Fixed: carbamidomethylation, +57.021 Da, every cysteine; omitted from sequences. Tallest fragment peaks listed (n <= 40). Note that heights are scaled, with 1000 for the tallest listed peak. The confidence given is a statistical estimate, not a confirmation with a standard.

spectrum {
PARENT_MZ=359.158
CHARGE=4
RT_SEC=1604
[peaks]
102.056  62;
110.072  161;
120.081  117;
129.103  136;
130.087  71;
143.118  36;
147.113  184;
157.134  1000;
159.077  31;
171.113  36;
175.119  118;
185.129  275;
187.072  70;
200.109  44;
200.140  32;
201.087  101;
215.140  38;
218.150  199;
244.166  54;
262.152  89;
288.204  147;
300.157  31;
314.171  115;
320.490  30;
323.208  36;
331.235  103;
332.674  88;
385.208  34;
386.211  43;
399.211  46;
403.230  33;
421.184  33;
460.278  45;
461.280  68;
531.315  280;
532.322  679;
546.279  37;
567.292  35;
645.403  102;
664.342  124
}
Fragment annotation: 175.119 [y1 +R]; 262.152 [y2 +S]; 399.211 [y3 +H]; 200.109 [y3++]; 546.279 [y4 +F]; 320.490 [y7+++ +HFE]; 102.056 [Imm-E]; 110.072 [Imm-H]; 120.081 [Imm-F]
Shortlist:
  TEDEHFEFHSR: 85%
  another sequence or form: 15%
Modified residues: none; Formula: C62H84N18O22; Bonds covered: 5 of 10; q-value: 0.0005; Protein match: Targeting protein for Xklp2 (TPX2, Q9ULW0); Protein positions: 450-460; Taxon: Homo sapiens; Observed mass: 1432.603 Da; Order not shown by the fragments: T1-E4, H5-E7

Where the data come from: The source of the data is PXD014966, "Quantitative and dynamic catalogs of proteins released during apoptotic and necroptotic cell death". Sample from Homo sapiens. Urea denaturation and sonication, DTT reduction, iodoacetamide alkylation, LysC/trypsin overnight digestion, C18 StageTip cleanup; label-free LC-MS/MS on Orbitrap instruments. Experimental condition: time: 1 h; method: label-free. Proteolysis: trypsin. The fragmentation method was HCD.